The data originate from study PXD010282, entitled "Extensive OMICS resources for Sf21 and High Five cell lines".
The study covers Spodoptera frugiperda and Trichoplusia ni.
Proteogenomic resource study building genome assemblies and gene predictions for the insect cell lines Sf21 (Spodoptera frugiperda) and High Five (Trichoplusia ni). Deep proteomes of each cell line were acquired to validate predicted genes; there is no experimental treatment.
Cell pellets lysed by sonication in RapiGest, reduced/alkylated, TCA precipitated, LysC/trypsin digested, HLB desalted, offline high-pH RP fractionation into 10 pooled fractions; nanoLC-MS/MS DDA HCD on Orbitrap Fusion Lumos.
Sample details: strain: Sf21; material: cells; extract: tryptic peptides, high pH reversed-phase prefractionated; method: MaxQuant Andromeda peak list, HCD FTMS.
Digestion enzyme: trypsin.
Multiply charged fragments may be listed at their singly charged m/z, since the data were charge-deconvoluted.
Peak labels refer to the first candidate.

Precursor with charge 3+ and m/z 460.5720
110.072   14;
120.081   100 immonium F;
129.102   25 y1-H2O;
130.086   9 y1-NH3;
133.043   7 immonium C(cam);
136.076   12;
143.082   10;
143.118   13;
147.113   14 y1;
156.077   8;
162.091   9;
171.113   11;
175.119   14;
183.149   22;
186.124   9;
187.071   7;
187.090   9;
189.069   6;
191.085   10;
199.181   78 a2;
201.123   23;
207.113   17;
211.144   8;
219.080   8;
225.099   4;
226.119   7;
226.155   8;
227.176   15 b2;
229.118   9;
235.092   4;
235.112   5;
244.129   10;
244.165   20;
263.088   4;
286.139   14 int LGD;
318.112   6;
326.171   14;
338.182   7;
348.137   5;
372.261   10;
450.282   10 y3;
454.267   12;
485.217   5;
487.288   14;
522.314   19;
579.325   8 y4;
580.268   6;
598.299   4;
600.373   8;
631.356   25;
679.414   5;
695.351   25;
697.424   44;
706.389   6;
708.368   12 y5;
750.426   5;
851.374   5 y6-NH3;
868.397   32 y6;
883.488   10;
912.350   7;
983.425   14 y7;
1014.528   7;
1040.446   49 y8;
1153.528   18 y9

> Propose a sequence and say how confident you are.
1. LILGDC[Carbamidomethyl]EEFRK | 99%

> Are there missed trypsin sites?
Uncut after R10; total 1.

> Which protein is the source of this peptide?
Sm protein B (LOC118273054, A0A2H1VQ91, Spodoptera frugiperda), residues 40 to 50.

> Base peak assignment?
mz=120.081; ion=immonium F; description=the immonium ion of phenylalanine

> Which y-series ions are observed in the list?
y1, y3, y4, y5, y6, y7, y8 and y9.